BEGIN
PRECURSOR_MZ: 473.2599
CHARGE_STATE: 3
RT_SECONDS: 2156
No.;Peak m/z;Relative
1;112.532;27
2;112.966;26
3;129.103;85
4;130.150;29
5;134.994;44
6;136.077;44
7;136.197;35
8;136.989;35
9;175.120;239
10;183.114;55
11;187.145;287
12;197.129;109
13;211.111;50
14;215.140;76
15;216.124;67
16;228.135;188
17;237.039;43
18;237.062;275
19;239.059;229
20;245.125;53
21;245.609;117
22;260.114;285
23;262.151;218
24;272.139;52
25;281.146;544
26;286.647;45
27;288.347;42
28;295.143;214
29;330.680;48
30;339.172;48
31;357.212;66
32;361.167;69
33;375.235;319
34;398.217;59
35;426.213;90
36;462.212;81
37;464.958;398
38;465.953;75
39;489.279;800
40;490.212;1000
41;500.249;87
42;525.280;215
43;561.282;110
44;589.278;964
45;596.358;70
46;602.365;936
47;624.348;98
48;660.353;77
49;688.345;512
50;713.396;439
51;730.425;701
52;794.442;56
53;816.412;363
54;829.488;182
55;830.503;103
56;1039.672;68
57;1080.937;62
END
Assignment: RGM[Oxidation]EVVQLNLSR
Match confidence: almost certain
Modifications: oxidation on M3 | Elemental formula: C58H104N20O19S | Calculated mass: 1416.7507 Da | Backbone bonds with an ion: 9 of 11 | Stretches of unproven order: R1-M3
Assigned peaks: 175.120 (y1); 262.151 (y2); 375.235 (y3); 489.279 (y4); 602.365 (y5); 730.425 (y6); 829.488 (y7); 361.167 (b3); 490.212 (b4); 245.609 (b4 2+); 589.278 (b5); 295.143 (b5 2+); 688.345 (b6); 816.412 (b7); 245.125 (y2-NH3); 713.396 (y6-NH3); 426.213 (b4-CH4SO); 525.280 (b5-CH4SO); 624.348 (b6-CH4SO); 462.212 (a4); 561.282 (a5); 660.353 (a6); 228.135 (VQ internal)

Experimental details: Source organism: Homo sapiens. The digestion used trypsin. Tandem mass spectra were obtained by HCD.